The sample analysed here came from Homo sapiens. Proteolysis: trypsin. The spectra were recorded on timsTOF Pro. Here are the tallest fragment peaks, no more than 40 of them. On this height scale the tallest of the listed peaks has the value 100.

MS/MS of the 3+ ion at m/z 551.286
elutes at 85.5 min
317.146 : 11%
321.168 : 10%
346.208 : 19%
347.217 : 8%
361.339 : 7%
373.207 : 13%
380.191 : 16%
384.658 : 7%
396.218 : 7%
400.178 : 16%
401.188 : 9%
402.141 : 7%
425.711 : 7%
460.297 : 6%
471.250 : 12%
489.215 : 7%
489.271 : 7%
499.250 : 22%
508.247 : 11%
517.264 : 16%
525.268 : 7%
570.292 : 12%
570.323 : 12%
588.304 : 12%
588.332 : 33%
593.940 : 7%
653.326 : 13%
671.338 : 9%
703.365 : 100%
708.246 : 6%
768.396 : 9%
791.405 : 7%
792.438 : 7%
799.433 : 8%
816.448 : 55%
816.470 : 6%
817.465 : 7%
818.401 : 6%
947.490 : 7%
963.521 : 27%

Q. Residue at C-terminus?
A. Lysine, symbol K.

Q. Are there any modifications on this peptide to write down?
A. The answer is no.

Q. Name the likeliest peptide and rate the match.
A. {"TSQTVATFLDELAQK": "99%"}

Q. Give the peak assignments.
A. 703.365: y6+, 816.448: y7+, 588.332: y5+, 963.521: y8+, 499.250: b5-H2O+, 346.208: y3+, 517.264: b5+, 400.178: b4-H2O+, 373.207: int. TVAT, 570.323: y5-H2O+, 570.292: b6-H2O+, 588.304: b6+, 317.146: b3+, 671.338: b7-H2O+, 799.433: y7-NH3+, 489.271: a5+, 818.401: b8-H2O+

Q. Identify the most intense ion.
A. m/z 703.365 is labelled y6+, which refers to the last 6 residues (DELAQK), charge 1+.

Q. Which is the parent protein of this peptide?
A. Thimet oligopeptidase (THOP1, P52888), residues 287 to 301.

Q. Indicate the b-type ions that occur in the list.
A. b3, b5 and b6.

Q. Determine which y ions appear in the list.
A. y3, y5, y6, y7 and y8.